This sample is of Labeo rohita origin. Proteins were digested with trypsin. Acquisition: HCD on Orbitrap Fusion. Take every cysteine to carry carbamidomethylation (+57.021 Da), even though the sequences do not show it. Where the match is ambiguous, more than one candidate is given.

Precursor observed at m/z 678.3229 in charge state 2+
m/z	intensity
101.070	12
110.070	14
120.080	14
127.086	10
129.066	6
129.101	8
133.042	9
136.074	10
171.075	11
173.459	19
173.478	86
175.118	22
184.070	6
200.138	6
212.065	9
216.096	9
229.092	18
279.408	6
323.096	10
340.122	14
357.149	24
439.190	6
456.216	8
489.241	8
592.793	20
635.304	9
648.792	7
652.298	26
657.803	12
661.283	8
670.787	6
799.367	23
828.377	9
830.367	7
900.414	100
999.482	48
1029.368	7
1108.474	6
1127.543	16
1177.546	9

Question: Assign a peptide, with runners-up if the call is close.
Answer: NNQVTFYNAER (0.99)

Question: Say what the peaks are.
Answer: 175.118 is y1; 489.241 is y4; 652.298 is y5; 799.367 is y6; 900.414 is y7; 999.482 is y8; 1127.543 is y9; 229.092 is b2; 357.149 is b3; 456.216 is b4; 212.065 is b2-NH3; 340.122 is b3-NH3; 439.190 is b4-NH3; 101.070 is imm. Q; 120.080 is imm. F; 136.074 is imm. Y

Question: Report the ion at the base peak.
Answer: You are looking at y7 at m/z 900.414, which corresponds to the last 7 residues (TFYNAER), charge 1+.

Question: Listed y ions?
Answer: y1, y4, y5, y6, y7, y8 and y9.